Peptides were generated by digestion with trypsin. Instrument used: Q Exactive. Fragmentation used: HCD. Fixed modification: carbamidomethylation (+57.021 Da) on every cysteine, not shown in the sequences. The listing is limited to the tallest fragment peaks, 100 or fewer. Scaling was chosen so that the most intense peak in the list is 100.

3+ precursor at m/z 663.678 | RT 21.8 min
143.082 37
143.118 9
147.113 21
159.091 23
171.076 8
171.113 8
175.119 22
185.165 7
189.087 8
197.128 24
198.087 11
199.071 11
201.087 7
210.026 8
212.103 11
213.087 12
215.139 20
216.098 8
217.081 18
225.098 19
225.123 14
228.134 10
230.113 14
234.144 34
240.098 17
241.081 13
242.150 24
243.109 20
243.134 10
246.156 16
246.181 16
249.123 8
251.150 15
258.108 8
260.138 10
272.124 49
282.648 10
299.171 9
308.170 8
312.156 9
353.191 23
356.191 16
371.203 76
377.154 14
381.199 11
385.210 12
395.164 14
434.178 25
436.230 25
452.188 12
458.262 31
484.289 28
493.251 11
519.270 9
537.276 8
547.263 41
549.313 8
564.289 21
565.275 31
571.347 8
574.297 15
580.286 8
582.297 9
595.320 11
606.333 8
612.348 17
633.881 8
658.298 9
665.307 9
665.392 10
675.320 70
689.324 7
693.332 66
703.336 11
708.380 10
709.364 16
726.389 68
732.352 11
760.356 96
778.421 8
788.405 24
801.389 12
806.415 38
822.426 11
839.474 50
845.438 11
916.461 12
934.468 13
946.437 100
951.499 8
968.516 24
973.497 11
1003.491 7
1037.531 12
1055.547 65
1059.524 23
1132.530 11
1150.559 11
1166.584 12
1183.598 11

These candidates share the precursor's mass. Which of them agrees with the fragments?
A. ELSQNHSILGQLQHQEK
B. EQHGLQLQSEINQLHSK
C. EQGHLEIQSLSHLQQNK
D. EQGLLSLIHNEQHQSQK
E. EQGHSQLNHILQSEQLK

Candidate B. Matched b and y ions by option: 2 for A, 18 for B, 4 for C, 2 for D and 4 for E.

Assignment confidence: 99%
Ions assigned: y1 +K (147.11), y2 +S (234.14), y3 +H (371.20), y4 +L (484.29), y5 +Q (612.35), y6 +N (726.39), y7 +I (839.47), y8 +E (968.52), y9 +S (1055.55), y10 +Q (1183.60), b2 +EQ (258.11), b3 +H (395.16), b3^2 (198.09), b4 +G (452.19), b5 +L (565.28), b6 +Q (693.33), b7 +L (806.42), b8 +Q (934.47), y3-H2O (353.19), y5-NH3 (595.32), y6-H2O (708.38), y6-NH3 (709.36), y9-H2O (1037.53), y9-H2O^2 (519.27), y10-NH3 (1166.58), b2-H2O (240.10), b2-NH3 (241.08), b3-H2O (377.15), b4-H2O (434.18), b5-H2O (547.26), b6-H2O (675.32), b7-H2O (788.41), b8-H2O (916.46), b9-H2O (1003.49), b10-H2O (1132.53), a2 (230.11), a5 (537.28), a7 (778.42), GL-CO internal (143.12), GL internal (171.11), SE-CO internal (189.09), SE-H2O internal (199.07), EI-CO internal (215.14), QS internal (216.10), SE internal (217.08), HS internal (225.10), EI-H2O internal (225.12), IN internal (228.13), LQ internal (242.15), NQ internal (243.11), EI internal (243.13), LH internal (251.15), GLQ internal (299.17), HGL internal (308.17), INQ internal (356.19), QHGL internal (436.23), NQLH internal (493.25)